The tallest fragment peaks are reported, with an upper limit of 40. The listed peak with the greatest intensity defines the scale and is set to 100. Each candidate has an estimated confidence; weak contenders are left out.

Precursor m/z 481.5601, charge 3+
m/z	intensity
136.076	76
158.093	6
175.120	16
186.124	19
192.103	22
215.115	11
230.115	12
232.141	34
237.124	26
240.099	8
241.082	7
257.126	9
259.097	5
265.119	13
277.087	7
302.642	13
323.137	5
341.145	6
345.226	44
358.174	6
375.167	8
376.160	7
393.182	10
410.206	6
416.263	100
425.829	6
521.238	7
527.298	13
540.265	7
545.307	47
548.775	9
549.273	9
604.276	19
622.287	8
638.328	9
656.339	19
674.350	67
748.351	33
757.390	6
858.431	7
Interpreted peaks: y1 +R at 175.120, y2 +G at 232.141, y3 +L at 345.226, y4 +A at 416.263, y5 +E at 545.307, y6 +E at 674.350, b2 +YT at 265.119, b3 +Q at 393.182, b4 +Q at 521.238, b5 +T at 622.287, y1-NH3 at 158.093, y2-NH3 at 215.115, y5-H2O at 527.298, y6-H2O at 656.339, y7-CH4SO at 757.390, y8-CH4SO at 858.431, b3-H2O at 375.167, b5-H2O at 604.276, a2 at 237.124, internal-TQ at 230.115, internal-QQ at 257.126, internal-M(ox)E at 277.087, internal-TQQ at 358.174, imm(Y) at 136.076
Assignment: YTQQTM(ox)EEALGR
Confidence: 0.99
PTMs: oxidation on M6
Chemical formula: C59H95N17O23S
Precursor mass error: +5.3 ppm
Protein's organism: Homo sapiens

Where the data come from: The sample originates from Homo sapiens. Digestion protease: trypsin. The fragmentation method was HCD.